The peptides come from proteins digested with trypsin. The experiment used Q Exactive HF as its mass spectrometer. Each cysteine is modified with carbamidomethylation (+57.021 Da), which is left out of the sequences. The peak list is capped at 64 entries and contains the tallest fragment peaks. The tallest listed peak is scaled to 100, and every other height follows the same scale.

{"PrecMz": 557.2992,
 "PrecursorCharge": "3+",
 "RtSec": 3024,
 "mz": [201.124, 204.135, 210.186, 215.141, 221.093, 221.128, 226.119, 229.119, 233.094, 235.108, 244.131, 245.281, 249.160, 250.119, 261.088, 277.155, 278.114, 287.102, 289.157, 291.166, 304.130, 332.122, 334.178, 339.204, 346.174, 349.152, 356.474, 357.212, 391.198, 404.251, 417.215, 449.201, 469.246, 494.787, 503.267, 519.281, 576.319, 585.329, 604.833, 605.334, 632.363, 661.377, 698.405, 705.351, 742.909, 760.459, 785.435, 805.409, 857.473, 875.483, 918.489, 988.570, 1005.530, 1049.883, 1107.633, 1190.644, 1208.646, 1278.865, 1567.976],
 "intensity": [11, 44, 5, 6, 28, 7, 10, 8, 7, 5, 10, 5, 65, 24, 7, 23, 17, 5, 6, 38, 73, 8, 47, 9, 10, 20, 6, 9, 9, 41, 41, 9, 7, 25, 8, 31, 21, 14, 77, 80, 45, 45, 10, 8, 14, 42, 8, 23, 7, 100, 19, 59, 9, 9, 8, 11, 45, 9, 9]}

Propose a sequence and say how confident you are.
ANYLGYIDKLDLSGK, very high

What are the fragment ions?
{"internal LS": 201.12, "y2": 204.14, "internal GY": 221.09, "internal ID": 229.12, "internal DK": 244.13, "internal YL-CO": 249.16, "internal NY-CO": 250.12, "internal YL": 277.16, "internal NY": 278.11, "y3": 291.17, "b3-NH3": 332.12, "internal YLG": 334.18, "b3": 349.15, "internal IDK": 357.21, "internal NYL": 391.20, "y4": 404.25, "y9++": 494.79, "y5": 519.28, "b10++": 576.32, "y11++": 604.83, "y11++ 13C": 605.33, "y6": 632.36, "y12++": 661.38, "y13++": 742.91, "y7": 760.46, "y8-H2O": 857.47, "y8": 875.48, "y9": 988.57, "y11-H2O": 1190.64, "y11": 1208.65}

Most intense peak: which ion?
The ion y8 accounts for m/z 875.483: the last 8 residues (DKLDLSGK), charge 1+.

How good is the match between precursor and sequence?
With a calculated m/z of 557.2980, the error comes to +2.1 ppm.

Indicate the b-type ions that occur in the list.
b3 and b10.

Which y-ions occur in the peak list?
y2, y3, y4, y5, y6, y7, y8, y9, y11, y12 and y13.